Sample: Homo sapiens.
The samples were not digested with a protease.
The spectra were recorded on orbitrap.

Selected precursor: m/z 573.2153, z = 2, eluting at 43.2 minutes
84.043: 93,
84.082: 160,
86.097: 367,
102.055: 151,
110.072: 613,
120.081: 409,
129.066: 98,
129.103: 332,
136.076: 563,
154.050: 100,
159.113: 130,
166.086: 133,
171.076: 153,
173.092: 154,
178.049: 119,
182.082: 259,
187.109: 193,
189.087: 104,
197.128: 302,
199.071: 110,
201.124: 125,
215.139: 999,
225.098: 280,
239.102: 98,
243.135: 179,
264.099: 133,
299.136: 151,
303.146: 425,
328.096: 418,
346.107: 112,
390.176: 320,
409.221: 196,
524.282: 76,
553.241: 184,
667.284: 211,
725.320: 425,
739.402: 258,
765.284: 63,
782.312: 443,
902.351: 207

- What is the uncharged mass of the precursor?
  1144.416 Da [(m/z − 1.00728) × 2].

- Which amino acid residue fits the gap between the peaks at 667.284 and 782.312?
  A residue mass of 115.027, that of aspartate (D), matches the observed gap of 115.028.

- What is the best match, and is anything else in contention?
  ESM[+15.9949]DNYSHF (99%)

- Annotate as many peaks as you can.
  84.043 imm E-H2O; 102.055 a1; 110.072 imm H; 120.081 imm F; 136.076 imm Y; 166.086 y1; 189.087 a2; 199.071 b2-H2O; 303.146 y2; 346.107 b3-H2O; 390.176 y3; 553.241 y4; 667.284 y5; 765.284 y6-NH3; 782.312 y6